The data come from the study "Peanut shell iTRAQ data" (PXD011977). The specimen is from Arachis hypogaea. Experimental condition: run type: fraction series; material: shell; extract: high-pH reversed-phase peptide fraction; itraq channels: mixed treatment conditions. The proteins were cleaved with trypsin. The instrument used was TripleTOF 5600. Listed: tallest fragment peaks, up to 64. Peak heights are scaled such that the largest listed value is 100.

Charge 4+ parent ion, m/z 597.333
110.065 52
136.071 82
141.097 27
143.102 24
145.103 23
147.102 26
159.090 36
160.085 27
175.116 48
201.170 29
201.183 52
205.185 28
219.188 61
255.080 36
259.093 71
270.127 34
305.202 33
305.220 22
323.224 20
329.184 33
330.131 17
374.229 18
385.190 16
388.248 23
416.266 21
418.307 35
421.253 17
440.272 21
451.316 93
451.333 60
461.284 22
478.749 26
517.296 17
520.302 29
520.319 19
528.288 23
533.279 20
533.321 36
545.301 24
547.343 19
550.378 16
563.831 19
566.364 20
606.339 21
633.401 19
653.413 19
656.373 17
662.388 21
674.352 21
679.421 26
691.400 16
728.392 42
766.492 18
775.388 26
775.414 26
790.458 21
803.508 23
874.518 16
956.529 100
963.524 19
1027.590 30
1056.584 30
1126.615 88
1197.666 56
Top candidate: [iTRAQ8plex]-SQHALDVAALLSTTEELQR
Confidence: 0.99
Modified residues: an iTRAQ 8-plex tag on the N-terminus; Calculated mass: 2385.2807 Da; Share of listed intensity explained: 26%; Bond coverage: 13 of 18; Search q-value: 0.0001; Neutral mass: 2385.303 Da; Order not shown by the fragments: S1-Q2, L10-T13, L17-Q18
Identified fragments:
175.116 → y1
329.184 → b3(2+)
416.266 → y3
421.253 → b5(2+)
520.302 → b2
528.288 → b7(2+)
545.301 → y4
674.352 → y5
728.392 → b4
775.388 → y6
956.529 → b6
1126.615 → b8
1197.666 → b9